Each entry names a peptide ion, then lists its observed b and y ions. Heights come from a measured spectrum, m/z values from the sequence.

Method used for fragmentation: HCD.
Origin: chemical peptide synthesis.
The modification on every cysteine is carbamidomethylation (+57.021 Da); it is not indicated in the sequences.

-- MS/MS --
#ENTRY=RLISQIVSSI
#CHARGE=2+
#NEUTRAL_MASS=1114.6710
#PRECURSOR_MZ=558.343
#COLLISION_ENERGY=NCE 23
132.102 | 19 y1+
219.134 | 46 y2+
306.166 | 41 y3+
356.229 | 18 b6++
383.277 | 5 b3+
405.234 | 9 y4+
405.763 | 46 b7++
449.279 | 15 b8++
598.367 | 18 b5+
711.451 | 52 b6+
810.520 | 100 b7+
897.552 | 48 b8+
984.584 | 26 b9+

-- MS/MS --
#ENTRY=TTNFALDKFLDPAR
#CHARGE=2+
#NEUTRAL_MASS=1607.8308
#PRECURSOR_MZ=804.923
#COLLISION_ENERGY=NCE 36
175.119 | 14 y1+
203.103 | 5 b2+
246.156 | 1 y2+
317.146 | 8 b3+
343.209 | 100 y3+
423.745 | 1 y7++
458.236 | 4 y4+
464.214 | 5 b4+
481.259 | 1 y8++
535.251 | 2 b5+
537.801 | 1 y9++
571.320 | 5 y5+
573.319 | 2 y10++
646.854 | 1 y11++
648.335 | 1 b6+
703.875 | 2 y12++
718.388 | 12 y6+
754.399 | 1 y13++
763.362 | 1 b7+
846.483 | 17 y7+
891.457 | 1 b8+
961.510 | 14 y8+
1038.526 | 1 b9+
1074.594 | 13 y9+
1145.631 | 13 y10+
1151.609 | 1 b10+
1266.636 | 2 b11+
1292.700 | 4 y11+
1406.743 | 2 y12+

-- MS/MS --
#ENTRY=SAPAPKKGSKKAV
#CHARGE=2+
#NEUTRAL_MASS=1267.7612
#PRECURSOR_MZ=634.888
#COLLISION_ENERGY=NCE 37
159.076 | 26 b2+
256.129 | 45 b3+
317.218 | 28 y3+
471.808 | 76 y9++
507.327 | 21 y10++
540.830 | 24 b11++
555.853 | 100 y11++
576.348 | 28 b12++
717.462 | 24 y7+
942.609 | 84 y9+
1110.699 | 34 y11+

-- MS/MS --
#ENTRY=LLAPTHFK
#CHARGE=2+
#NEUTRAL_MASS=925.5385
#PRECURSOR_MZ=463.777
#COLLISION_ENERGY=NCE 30
147.113 | 43 y1+
227.175 | 71 b2+
294.181 | 3 y2+
298.213 | 10 b3+
315.174 | 23 y5++
350.692 | 22 y6++
407.235 | 6 y7++
431.240 | 13 y3+
532.288 | 5 y4+
629.341 | 60 y5+
700.378 | 100 y6+
813.462 | 20 y7+

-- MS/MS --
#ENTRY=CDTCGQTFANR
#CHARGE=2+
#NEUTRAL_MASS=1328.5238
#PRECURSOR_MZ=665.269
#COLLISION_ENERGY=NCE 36
175.119 | 29 y1+
276.065 | 65 b2+
289.162 | 15 y2+
360.199 | 33 y3+
377.113 | 53 b3+
507.267 | 31 y4+
608.315 | 55 y5+
736.374 | 21 y6+
793.395 | 100 y7+
953.426 | 72 y8+
1054.474 | 56 y9+
1169.500 | 7 y10+

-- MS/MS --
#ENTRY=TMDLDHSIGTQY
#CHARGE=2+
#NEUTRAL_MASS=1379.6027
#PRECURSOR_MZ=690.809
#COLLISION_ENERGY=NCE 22
182.081 | 56 y1+
233.095 | 50 b2+
310.140 | 58 y2+
348.122 | 29 b3+
411.187 | 14 y3+
457.208 | 3 b8++
461.206 | 7 b4+
468.209 | 26 y4+
485.719 | 5 b9++
536.242 | 26 b10++
574.765 | 4 y10++
581.293 | 7 y5+
600.272 | 88 b11++
713.292 | 10 b6+
800.324 | 23 b7+
805.384 | 5 y7+
913.408 | 100 b8+
920.411 | 13 y8+
970.430 | 54 b9+
1033.495 | 20 y9+
1071.478 | 85 b10+
1148.522 | 79 y10+
1199.536 | 52 b11+

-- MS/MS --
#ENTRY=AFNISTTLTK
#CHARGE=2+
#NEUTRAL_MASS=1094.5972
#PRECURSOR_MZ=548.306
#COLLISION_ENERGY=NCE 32
147.113 | 6 y1+
219.113 | 46 b2+
248.160 | 17 y2+
325.690 | 1 y6++
333.156 | 43 b3+
361.245 | 10 y3+
382.232 | 1 y7++
439.253 | 1 y8++
446.240 | 3 b4+
462.292 | 10 y4+
512.787 | 1 y9++
533.272 | 1 b5+
563.340 | 18 y5+
650.372 | 100 y6+
763.456 | 34 y7+
877.499 | 70 y8+
1024.567 | 2 y9+

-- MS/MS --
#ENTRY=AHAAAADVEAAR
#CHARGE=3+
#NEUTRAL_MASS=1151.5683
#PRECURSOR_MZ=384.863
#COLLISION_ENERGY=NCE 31
159.100 | 1 y3++
175.119 | 31 y1+
209.103 | 37 b2+
211.611 | 1 b5++
223.622 | 1 y4++
246.156 | 17 y2+
247.130 | 2 b6++
273.156 | 2 y5++
280.140 | 34 b3+
304.643 | 1 b7++
317.193 | 67 y3+
351.178 | 24 b4+
422.215 | 37 b5+
446.236 | 100 y4+
493.252 | 22 b6+
545.304 | 14 y5+
608.279 | 50 b7+
660.331 | 5 y6+
707.347 | 4 b8+
731.368 | 1 y7+
836.390 | 1 b9+

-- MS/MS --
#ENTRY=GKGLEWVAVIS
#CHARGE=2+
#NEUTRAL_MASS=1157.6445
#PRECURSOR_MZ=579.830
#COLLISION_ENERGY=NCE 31
106.050 | 8 y1+
186.124 | 4 b2+
219.134 | 47 y2+
318.202 | 1 y3+
336.179 | 1 b6++
356.229 | 4 b4+
385.713 | 5 b7++
389.239 | 1 y4+
421.232 | 11 b8++
470.766 | 2 b9++
485.272 | 6 b5+
488.308 | 1 y5+
671.351 | 14 b6+
770.420 | 29 b7+
841.457 | 78 b8+
940.525 | 100 b9+
1053.609 | 4 b10+